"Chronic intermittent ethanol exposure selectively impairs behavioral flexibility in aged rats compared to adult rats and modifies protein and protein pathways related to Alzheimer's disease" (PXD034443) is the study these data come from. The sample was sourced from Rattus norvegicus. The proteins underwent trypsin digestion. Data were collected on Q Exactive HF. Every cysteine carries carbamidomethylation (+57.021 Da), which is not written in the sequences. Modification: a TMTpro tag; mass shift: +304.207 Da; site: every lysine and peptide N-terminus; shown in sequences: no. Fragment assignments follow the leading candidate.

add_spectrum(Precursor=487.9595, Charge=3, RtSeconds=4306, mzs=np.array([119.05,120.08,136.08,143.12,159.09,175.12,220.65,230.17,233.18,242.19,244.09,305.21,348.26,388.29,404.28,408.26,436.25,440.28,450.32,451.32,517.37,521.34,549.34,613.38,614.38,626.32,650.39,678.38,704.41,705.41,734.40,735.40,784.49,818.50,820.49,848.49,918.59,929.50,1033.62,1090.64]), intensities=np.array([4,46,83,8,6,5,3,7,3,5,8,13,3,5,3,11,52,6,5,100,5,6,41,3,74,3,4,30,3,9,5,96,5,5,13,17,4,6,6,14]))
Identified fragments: Imm-Y 136.08 | cleaved tag 305.21 | a_1 408.26 | b_1 436.25 | y_1 451.32 | a_2 521.34 | b_2 549.34 | y_2 614.38 | a_3 650.39 | b_3 678.38 | b_4 735.40 | y_4 784.49 | a_5 820.49 | b_5 848.49
Call: MIEGLYK
Reliability: near certain
Elemental formula: C55[13C]14H114N10[15N]4O17S; Calculated mass: 1460.8558 Da; Error: +0.6 ppm; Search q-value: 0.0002; Measured neutral mass: 1460.857 Da; Order taken from the database: none